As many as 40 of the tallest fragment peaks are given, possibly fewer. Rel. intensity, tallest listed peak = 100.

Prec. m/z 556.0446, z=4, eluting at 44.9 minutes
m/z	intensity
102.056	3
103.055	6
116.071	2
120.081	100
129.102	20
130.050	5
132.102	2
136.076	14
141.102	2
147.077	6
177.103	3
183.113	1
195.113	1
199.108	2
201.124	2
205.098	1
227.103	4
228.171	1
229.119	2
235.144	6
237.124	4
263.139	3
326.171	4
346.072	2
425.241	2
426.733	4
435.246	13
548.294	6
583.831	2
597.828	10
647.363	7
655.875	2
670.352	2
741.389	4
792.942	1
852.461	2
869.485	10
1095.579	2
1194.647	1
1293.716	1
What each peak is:
  237.124 y2+ +FA
  869.485 b8+
  435.246 b8++
  1095.579 b10+ +PE
  548.294 b10++
  1194.647 b11+ +V
  597.828 b11++
  1293.716 b12+ +V
  647.363 b12++
  792.942 b14++ +KY
  183.113 b2-NH3+
  425.241 b4-NH3+
  852.461 b8-NH3+
  426.733 b8-NH3++
  177.103 int GF-CO
  199.108 int PE-CO
  201.124 int EV-CO
  205.098 int GF
  227.103 int PE
  228.171 int VK
  229.119 int EV
  235.144 int YV-CO
  263.139 int YV
  326.171 int PEV
  102.056 immonium E
  120.081 immonium F
  136.076 immonium Y
Best candidate: KALERGVDPEVVKYVEDGFA
Match confidence: fairly confident, 90%
Modifications: none | Molecular formula: C100H157N25O32 | Theoretical neutral mass: 2220.1426 Da | Cleavages seen: 6 of 19 | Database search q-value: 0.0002 | Neutral mass: 2220.149 Da | Stretches of unproven order: K1-D8, P9-E10, K13-Y14, V15-G18, F19-A20

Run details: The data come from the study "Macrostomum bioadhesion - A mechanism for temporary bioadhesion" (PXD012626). The sample originates from Macrostomum lignano. Sample details: strain: DV1; material: tail tissue; extract: deglycosylated. The peptides result from digestion with Lys-N. The instrument was Q Exactive, and the fragmentation method was HCD.